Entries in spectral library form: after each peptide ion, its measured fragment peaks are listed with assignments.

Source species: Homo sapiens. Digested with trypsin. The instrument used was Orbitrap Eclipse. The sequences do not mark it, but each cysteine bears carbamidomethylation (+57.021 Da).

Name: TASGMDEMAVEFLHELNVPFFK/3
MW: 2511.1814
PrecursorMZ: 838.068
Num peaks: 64
120.08 13 Imm-F
136.08 16
145.10 58 a2
173.09 47 b2
181.48 100
217.08 21
229.12 13
250.12 10
260.12 10 b3
262.07 11
272.12 8
278.11 11
279.10 25
286.14 11
294.18 15 y2
296.12 54
316.15 18
339.20 9
342.20 8
357.22 8
385.21 9
386.17 9
391.13 8 int. SGMD
445.19 16
484.28 10
499.26 8
538.30 61 y4
540.27 12
558.28 34
569.33 8
657.35 24
658.34 9
680.33 22
682.41 8
725.42 9
732.38 8
779.39 10
785.40 18
809.95 9
845.47 34 y14++
864.49 10 y7
880.48 11
898.49 50
911.48 12
975.49 12 y16++
993.54 10 y8
994.55 10 y8 iso1
997.56 33
998.54 8
1020.55 9
1033.01 19 y17++
1033.51 33 y17++ iso1
1127.53 11
1130.60 31 y9
1170.57 30 y20++
1243.68 8 y10
1244.68 8 y10 iso1
1282.67 9
1283.65 8
1390.76 12 y11
1519.79 19 y12
1520.78 20 y12 iso1
1521.81 8
1803.78 11
Probability: 99%

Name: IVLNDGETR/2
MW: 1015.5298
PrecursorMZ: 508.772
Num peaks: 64
86.10 21 Imm-L/I
110.07 7
129.10 6
131.07 3
133.06 4
136.08 10
147.11 3
148.60 4
148.63 4
148.64 6
148.65 6
148.66 13
148.67 19
148.69 17
148.70 10
148.72 6
148.73 5
148.75 4
149.08 3
173.13 8
175.12 9 y1
181.48 3
185.15 4
185.16 56 a2
186.09 3
200.14 13 int. LN-CO
207.11 12
213.16 37 b2
227.18 3
228.13 5 int. LN
232.13 4
267.11 5
276.17 7 y2
277.12 4
301.11 4
420.99 4
422.00 8
462.23 16 y4
471.14 4
472.14 14
488.26 7
577.26 13 y5
601.34 4
602.35 5
617.32 3
637.33 4
659.35 4
674.27 6 y6-NH3
678.32 3
690.34 4
691.30 39 y6
698.40 3
751.39 6
783.44 12
787.36 5 y7-NH3
788.39 16
789.40 7
791.39 5
804.39 100 y7
812.45 4
818.40 4
830.44 3
880.44 4
903.46 16 y8
Probability: 99%

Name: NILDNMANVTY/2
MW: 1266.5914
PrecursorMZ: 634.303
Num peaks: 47
92.43 6
110.20 7
120.08 25
131.12 9
136.08 20 Imm-Y
152.66 7
165.05 13
181.51 100
182.08 33 y1
200.14 45 a2
201.12 8
214.15 14
215.14 11
225.12 15
227.18 11
228.13 23 b2
233.17 12
242.15 53
261.16 11
263.14 10
264.14 10
265.12 8 y2-H2O
283.13 42 y2
355.23 11
389.22 20
390.22 27
418.49 7
456.25 9 b4
485.30 9
545.33 11
616.39 13
617.34 12
643.34 7
681.33 8
701.33 12 b6
758.34 10
759.10 8
768.33 9
772.47 8
816.41 8
845.45 11
886.42 9 b8
912.48 16
986.47 9
1025.56 28
1031.51 11
1253.49 9
Probability: 99%

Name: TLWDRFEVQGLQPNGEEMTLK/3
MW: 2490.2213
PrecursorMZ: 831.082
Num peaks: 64
120.08 7 Imm-F
143.12 4
147.11 4 y1
148.64 5
148.65 9
148.66 11
148.67 15
148.69 15
148.70 29
148.71 12
148.75 4
159.09 7 Imm-W
187.14 14 a2
205.10 4
215.14 8 b2
268.16 8
288.20 4
367.23 5
372.20 5
509.75 15 y9++
564.77 7 y10-H2O++
616.81 9 b10++
638.33 4
638.83 5
728.36 5 b12-H2O++
733.35 7 y6-NH3
734.33 4
743.38 9
749.37 4
762.41 5
767.49 6
807.39 6 y7
821.40 7
914.95 4
921.44 10 y8
948.46 14 b7
957.96 12
961.45 4
1000.47 5 b17++
1015.48 15
1018.49 100 y9
1046.52 4
1047.52 18 b8
1050.99 12
1073.54 4
1099.52 17
1129.52 18 y10-NH3
1139.05 9 y19++
1146.56 6 y10
1171.54 4
1172.06 5
1175.58 14 b9
1232.61 25 b10
1259.63 6 y11
1260.61 4
1275.65 15
1299.65 5
1316.64 4 y12
1317.67 9
1345.68 19 b11
1445.75 5 a12
1473.75 16 b12
1474.73 15
1546.73 4
Probability: 99%